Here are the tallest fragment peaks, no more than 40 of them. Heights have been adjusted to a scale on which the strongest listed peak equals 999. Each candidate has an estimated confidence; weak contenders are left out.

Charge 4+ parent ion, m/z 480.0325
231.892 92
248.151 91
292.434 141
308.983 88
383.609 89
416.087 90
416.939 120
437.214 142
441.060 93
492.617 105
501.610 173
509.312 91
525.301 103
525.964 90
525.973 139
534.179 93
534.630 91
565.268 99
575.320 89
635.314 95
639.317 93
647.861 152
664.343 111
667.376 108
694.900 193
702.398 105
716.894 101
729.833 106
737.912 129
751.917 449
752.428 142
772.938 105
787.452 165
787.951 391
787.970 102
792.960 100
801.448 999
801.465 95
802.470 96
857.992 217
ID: GIHEQVQKARLQGGVLLA
Confidence in the match: good
Theoretical neutral mass: 1916.0956 Da | Matched intensity: 41% | Protein: Lysosomal acid phosphatase (Acp2, P24638) | Position in protein: 245-262 | Precursor neutral mass: 1916.101 Da
Ion assignments: 437.214 b4, 501.610 b14+++, 534.630 b15+++, 565.268 b5, 664.343 b6, 694.900 b12++, 751.917 b14++, 801.448 b15++, 857.992 b16++

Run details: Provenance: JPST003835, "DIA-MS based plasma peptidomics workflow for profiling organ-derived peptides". Biological source: Mus musculus. Sample conditions: material: muscle; extract: endogenous peptide extract. Protease digestion: not performed. MS instrument: timsTOF HT.